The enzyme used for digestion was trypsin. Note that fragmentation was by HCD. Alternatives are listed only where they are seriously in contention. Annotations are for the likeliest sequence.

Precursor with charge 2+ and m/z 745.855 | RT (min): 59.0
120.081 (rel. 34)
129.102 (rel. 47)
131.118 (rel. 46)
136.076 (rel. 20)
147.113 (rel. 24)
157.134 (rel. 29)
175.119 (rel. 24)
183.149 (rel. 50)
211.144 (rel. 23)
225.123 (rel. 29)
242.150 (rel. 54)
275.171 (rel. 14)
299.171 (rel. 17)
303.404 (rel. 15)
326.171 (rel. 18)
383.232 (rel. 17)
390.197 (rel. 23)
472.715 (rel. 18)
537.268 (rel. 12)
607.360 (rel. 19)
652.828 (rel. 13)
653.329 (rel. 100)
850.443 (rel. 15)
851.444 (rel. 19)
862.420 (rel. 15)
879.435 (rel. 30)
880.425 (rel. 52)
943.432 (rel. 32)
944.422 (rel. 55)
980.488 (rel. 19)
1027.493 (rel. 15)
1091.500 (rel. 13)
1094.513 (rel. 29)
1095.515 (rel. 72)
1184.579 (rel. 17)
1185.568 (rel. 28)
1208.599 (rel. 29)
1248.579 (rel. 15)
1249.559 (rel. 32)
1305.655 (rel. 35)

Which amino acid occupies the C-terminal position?
K, lysine.

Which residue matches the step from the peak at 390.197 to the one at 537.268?
gap=147.071; residue=phenylalanine (F); residue mass=147.068

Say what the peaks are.
147.113 = y1, 275.171 = y3, 390.197 = y4, 537.268 = y5, 944.422 = y8, 472.715 = y8^2, 1091.500 = y9, 1249.559 = y11, 242.150 = b2, 299.171 = b3, 129.102 = y1-H2O, 880.425 = y8-CH4SO, 1027.493 = y9-CH4SO, 225.123 = b2-NH3, 120.081 = F immonium, 136.076 = Y immonium

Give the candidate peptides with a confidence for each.
* LQGTFPM[+15.9949]YFN[+0.9840]GAK (confidence 98%)

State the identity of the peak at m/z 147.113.
m/z 147.113 is identified as y1, representing the last residue (K), charge 1+.

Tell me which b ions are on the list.
b2 and b3.

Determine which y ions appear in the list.
y1, y3, y4, y5, y8, y9 and y11.